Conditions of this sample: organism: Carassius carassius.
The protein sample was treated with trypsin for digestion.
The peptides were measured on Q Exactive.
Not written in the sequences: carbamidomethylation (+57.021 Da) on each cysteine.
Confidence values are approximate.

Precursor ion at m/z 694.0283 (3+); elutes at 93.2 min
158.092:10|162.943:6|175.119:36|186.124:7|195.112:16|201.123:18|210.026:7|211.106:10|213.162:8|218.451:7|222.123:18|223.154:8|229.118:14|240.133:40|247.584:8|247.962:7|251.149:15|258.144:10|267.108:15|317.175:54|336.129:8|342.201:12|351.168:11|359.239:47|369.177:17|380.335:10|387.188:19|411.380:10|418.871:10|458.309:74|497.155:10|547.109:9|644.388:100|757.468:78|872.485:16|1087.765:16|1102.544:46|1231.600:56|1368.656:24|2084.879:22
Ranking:
* EKEVLLHEDDDLWVALR (prob. 0.99)
Elemental formula: C93H146N24O30 | Share of listed intensity explained: 71% | Cleavages seen: 10 of 16 | Observed mass: 2079.063 Da | Residues whose order the peaks leave open: E1-K2, V4-L6, A15-L16
Fragment assignments:
  158.092 y1-NH3
  175.119 y1
  201.123 int(EV-CO)
  211.106 int(EV-H2O)
  223.154 int(LH-CO)
  229.118 int(EV)
  240.133 b2-H2O
  251.149 int(LH)
  258.144 b2
  267.108 int(HE)
  342.201 int(EVL)
  359.239 y3
  369.177 b3-H2O
  387.188 b3
  458.309 y4
  644.388 y5
  757.468 y6
  1102.544 y9
  1231.600 y10
  1368.656 y11